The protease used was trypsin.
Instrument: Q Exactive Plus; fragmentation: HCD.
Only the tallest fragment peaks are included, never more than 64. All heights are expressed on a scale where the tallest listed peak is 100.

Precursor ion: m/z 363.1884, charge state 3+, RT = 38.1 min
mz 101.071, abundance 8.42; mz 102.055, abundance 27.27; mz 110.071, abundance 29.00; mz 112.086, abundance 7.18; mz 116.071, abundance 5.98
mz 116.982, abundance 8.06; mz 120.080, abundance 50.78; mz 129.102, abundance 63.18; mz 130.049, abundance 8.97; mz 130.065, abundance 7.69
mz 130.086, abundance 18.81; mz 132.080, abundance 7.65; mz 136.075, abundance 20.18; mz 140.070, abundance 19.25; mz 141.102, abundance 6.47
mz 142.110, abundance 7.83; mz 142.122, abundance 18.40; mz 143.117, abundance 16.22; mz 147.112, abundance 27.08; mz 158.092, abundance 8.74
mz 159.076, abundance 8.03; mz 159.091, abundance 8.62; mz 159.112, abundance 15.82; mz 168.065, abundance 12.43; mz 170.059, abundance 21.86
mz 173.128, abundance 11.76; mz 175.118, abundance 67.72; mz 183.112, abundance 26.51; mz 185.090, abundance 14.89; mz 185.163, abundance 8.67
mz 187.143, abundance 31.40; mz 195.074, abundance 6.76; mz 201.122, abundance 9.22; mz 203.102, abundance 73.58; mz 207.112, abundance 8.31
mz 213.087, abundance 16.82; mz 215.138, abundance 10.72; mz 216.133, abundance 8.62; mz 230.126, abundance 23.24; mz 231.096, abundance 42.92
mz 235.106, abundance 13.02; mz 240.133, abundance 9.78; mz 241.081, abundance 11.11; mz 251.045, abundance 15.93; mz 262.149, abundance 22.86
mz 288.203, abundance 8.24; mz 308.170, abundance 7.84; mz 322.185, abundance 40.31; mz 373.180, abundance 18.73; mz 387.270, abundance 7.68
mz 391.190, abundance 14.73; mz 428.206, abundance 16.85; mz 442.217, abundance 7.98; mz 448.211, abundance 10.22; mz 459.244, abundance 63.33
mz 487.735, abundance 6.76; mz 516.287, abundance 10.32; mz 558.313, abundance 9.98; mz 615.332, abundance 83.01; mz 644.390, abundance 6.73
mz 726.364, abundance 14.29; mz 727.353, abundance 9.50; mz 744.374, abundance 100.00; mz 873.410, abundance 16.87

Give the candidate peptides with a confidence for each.
ITEEGVHFR
Estimated probability: 0.99
Other contenders: none in contention

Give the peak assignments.
- 102.055: Imm-E
- 110.071: Imm-H
- 112.086: Imm-R-NH3
- 120.080: Imm-F
- 158.092: y1-NH3
- 175.118: y1
- 187.143: a2
- 203.102: internal TE-CO
- 213.087: internal TE-H2O
- 215.138: b2
- 230.126: y3++
- 231.096: internal TE
- 308.170: y5++
- 322.185: y2
- 428.206: y7-H2O++
- 442.217: y3-NH3
- 448.211: b8-H2O++
- 459.244: y3
- 487.735: y8++
- 558.313: y4
- 615.332: y5
- 726.364: y6-H2O
- 727.353: y6-NH3
- 744.374: y6
- 873.410: y7

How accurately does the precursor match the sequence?
That is an error of -2.2 ppm, since the calculated m/z is 363.1892.

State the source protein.
Queuine tRNA-ribosyltransferase (tgt, Q9KTY9), residues 106 to 114.